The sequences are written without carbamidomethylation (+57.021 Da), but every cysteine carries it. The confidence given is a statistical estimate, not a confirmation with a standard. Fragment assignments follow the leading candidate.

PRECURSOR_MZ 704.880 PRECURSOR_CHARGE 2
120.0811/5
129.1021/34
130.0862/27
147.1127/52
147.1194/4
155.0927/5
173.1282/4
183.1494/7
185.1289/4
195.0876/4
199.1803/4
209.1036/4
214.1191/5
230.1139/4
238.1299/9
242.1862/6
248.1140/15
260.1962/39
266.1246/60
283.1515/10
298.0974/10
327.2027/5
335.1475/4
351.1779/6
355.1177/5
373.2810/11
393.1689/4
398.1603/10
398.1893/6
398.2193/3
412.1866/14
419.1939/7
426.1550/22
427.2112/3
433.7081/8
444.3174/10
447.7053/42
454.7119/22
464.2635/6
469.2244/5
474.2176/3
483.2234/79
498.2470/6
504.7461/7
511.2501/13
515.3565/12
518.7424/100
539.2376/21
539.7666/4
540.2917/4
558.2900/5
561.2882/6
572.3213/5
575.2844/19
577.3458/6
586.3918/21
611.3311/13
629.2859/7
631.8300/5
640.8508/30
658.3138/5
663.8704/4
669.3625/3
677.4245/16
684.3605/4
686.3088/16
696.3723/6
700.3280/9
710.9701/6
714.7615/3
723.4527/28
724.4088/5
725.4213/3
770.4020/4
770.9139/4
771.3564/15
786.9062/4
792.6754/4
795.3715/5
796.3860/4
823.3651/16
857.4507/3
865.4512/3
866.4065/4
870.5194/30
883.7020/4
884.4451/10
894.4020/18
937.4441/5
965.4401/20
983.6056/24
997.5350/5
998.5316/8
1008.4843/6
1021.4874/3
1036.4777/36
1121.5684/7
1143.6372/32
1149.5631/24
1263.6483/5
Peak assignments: y1 = 147.1127; y2 = 260.1962; y3 = 373.2810; y4 = 444.3174; y5 = 515.3565; y6 = 586.3918; y7 = 723.4527; y8 = 870.5194; y9 = 983.6056; y10 = 1143.6372; y10²⁺ = 572.3213; y11²⁺ = 640.8508; y12²⁺ = 669.3625; b3 = 266.1246; b4 = 426.1550; b5 = 539.2376; b6 = 686.3088; b7 = 823.3651; b7²⁺ = 412.1866; b8 = 894.4020; b8²⁺ = 447.7053; b9 = 965.4401; b9²⁺ = 483.2234; b10 = 1036.4777; b10²⁺ = 518.7424; b11 = 1149.5631; b11²⁺ = 575.2844; b12²⁺ = 631.8300; y1-H2O = 129.1021; y1-NH3 = 130.0862; y2-H2O = 242.1862; b3-H2O = 248.1140; b9-H2O²⁺ = 474.2176; a3 = 238.1299; a4 = 398.1603; a6 = 658.3138; a7 = 795.3715; a8 = 866.4065; a9 = 937.4441; a10 = 1008.4843; a11 = 1121.5684; parent-NH3²⁺ = 696.3723; AL internal = 185.1289; GH internal = 195.0876; HA internal = 209.1036; AAA internal = 214.1191; HC internal = 298.0974; AAAL internal = 327.2027; HAAA internal = 351.1779; GHC internal = 355.1177; LFH internal = 398.2193; FHAA internal = 427.2112; imm(F) = 120.0811
Best match: AGHCLFHAAALLK
Reliability: 99%
Calculated mass: 1407.7445 Da; Share of listed intensity explained: 77%; Protein match: Eukaryotic translation initiation factor 3 subunit A (LOC113502878, A0A7E5WI27); Organism: Trichoplusia ni; Order taken from the database: none

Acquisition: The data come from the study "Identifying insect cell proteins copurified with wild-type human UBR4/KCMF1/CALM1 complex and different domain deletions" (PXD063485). Sample origin: Trichoplusia ni. Experimental condition: strain: High Five cells; material: purified recombinant human UBR4/KCMF1/CALM1 complex with copurified insect proteins; extract: HisTrap affinity and size-exclusion purification. Protein cleavage by trypsin. The measurements used Orbitrap Exploris 480 as the mass spectrometer and HCD for fragmentation.